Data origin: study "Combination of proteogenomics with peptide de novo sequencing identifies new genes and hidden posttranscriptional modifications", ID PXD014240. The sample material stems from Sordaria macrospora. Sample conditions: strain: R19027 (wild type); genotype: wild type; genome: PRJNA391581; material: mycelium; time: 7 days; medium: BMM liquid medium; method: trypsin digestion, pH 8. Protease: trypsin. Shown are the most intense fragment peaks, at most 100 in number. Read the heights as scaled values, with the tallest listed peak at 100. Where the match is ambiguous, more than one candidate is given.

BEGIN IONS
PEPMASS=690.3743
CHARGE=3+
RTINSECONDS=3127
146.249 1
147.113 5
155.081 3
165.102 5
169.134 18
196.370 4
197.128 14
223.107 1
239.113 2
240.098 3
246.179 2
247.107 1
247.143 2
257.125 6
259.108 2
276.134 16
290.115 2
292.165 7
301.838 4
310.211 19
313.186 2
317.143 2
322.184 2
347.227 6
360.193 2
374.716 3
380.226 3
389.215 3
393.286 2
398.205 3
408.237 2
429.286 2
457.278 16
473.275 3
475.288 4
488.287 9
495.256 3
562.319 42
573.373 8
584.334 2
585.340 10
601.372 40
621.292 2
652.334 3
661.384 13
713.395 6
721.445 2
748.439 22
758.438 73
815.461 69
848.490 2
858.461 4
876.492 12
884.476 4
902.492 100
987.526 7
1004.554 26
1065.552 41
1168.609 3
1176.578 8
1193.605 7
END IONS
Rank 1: KYPVLFQQYSGPVSQTVK
Probability correct: 99%
PTMs: none
Ion assignments: 147.11 (y1+), 155.08 (GP internal), 169.13 (PV-CO internal), 197.13 (PV internal), 246.18 (y2+), 257.13 (QQ internal), 276.13 (FQ internal), 292.17 (b2+), 310.21 (PVL internal), 317.14 (SQT internal), 347.23 (y3+), 360.19 (YPV internal), 374.72 (b6++), 389.22 (b3+), 408.24 (y8++), 457.28 (y4-H2O+), 473.28 (YPVL internal), 475.29 (y4+), 488.29 (b4+), 562.32 (y5+), 573.37 (a5+), 584.33 (b5-NH3+), 585.34 (PVLFQ internal), 601.37 (b5+), 652.33 (y12-H2O++), 661.38 (y6+), 713.40 (PVLFQQ internal), 748.44 (b6+), 758.44 (y7+), 815.46 (y8+), 876.49 (b7+), 884.48 (y9-H2O+), 902.49 (y9+), 987.53 (b8-NH3+), 1004.55 (b8+), 1065.55 (y10+), 1176.58 (y11-NH3+), 1193.61 (y11+)